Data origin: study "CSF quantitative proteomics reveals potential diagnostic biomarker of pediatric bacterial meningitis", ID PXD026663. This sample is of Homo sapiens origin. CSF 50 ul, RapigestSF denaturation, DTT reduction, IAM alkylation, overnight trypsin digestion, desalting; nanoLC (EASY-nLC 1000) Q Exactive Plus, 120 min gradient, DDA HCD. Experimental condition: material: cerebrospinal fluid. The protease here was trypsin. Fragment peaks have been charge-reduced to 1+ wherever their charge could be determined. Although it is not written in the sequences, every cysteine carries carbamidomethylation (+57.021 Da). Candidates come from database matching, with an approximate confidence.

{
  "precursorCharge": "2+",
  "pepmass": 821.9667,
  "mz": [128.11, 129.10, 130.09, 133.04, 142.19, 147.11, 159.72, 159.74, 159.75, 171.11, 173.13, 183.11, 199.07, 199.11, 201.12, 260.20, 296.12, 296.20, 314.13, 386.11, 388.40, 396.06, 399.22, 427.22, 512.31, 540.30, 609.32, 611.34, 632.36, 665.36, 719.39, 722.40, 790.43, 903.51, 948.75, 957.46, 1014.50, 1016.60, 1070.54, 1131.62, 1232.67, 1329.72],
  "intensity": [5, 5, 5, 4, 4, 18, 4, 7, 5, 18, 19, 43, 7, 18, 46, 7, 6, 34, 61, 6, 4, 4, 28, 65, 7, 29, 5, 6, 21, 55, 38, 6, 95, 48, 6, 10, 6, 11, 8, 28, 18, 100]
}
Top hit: VTIPTDLIASSGDIIK
Probability: 99%
Modifications: none
Monoisotopic mass: 1641.9189 Da
Precursor mass error: -0.0 ppm
Explained intensity: 91%
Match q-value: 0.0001
Source protein: Dystroglycan 1 (DAG1, Q14118)
Observed mass: 1641.919 Da
Ion assignments: 129.10 -> y1-H2O; 130.09 -> y1-NH3; 147.11 -> y1; 171.11 -> internal PT-CO; 173.13 -> a2; 183.11 -> b2-H2O; 199.11 -> internal PT; 201.12 -> b2; 260.20 -> y2; 296.12 -> internal PTD-H2O; 296.20 -> b3-H2O; 314.13 -> internal PTD; 399.22 -> internal GDII; 427.22 -> internal IPTD; 512.31 -> b5; 540.30 -> internal PTDLI; 609.32 -> b6-H2O; 611.34 -> internal PTDLIA; 632.36 -> y6; 665.36 -> y13++; 719.39 -> y7; 722.40 -> b7-H2O; 790.43 -> y8; 903.51 -> y9; 1016.60 -> y10; 1131.62 -> y11; 1232.67 -> y12; 1329.72 -> y13